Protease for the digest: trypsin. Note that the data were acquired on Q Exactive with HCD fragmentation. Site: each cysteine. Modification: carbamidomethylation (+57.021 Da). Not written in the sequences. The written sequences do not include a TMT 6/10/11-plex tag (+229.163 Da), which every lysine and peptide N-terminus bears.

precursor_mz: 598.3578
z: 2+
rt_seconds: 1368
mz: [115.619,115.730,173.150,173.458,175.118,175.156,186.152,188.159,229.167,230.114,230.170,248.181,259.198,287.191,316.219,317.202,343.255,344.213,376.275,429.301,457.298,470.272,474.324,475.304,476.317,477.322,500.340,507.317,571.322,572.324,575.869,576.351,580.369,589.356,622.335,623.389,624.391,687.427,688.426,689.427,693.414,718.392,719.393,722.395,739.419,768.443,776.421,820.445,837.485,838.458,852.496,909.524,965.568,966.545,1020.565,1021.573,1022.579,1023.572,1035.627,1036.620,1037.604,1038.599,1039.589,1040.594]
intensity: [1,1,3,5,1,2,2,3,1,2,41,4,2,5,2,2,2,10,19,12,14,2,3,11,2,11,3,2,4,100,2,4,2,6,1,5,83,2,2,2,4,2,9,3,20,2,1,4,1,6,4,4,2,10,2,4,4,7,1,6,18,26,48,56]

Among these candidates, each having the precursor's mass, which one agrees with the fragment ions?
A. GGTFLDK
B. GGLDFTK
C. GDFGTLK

The answer is GGLDFTK, option B. Matching b and y ions: 6 for A, 12 for B and 4 for C.

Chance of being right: 99%
Identified fragments:
230.170  cleaved tag
259.198  a1
287.191  b1
316.219  a2
344.213  b2
376.275  y1
429.301  a3
457.298  b3
477.322  y2
572.324  b4
589.356  parent-H2O^2
624.391  y3
719.393  b5
722.395  y4-NH3
739.419  y4
820.445  b6
852.496  y5
909.524  y6